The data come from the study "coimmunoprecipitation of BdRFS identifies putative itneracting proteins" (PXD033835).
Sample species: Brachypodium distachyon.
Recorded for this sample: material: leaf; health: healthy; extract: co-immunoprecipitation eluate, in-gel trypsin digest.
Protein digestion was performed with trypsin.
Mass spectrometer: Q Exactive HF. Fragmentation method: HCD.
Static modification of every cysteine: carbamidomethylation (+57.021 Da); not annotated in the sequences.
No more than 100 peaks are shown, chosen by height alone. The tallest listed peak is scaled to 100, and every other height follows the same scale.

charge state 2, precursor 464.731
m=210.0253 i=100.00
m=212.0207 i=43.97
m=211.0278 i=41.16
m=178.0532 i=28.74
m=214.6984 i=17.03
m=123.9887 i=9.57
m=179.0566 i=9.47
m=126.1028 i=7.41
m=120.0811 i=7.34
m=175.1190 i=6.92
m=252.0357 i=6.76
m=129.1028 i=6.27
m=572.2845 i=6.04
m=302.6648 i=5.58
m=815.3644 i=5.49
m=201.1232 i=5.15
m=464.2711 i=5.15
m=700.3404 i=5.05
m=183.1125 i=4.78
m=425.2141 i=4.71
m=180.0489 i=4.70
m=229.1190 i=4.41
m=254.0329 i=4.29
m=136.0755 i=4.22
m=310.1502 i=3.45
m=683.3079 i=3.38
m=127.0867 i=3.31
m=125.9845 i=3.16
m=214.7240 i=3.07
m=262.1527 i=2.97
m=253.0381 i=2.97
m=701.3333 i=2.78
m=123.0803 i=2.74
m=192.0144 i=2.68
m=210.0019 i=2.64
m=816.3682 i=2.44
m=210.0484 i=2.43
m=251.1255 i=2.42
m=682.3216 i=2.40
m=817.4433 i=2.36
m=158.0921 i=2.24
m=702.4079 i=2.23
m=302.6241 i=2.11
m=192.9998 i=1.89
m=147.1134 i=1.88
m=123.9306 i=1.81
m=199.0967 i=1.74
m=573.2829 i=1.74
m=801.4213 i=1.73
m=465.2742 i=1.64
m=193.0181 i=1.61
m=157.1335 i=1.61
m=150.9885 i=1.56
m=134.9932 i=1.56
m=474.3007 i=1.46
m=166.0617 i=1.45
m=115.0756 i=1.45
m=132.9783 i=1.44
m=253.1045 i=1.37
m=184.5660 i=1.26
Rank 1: LDQFYSR (99%)
Modifications: none
Monoisotopic mass: 927.4450 Da
Explained intensity: 15%
Backbone bonds with an ion: 6 of 6
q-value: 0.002
Peak annotations: 120.0811 immonium F, 136.0755 immonium Y, 158.0921 y1-NH3, 175.1190 y1, 201.1232 a2, 229.1190 b2, 262.1527 y2, 425.2141 y3, 572.2845 y4, 573.2829 y4 13C, 682.3216 y5-H2O, 683.3079 y5-NH3, 700.3404 y5, 815.3644 y6, 816.3682 y6 13C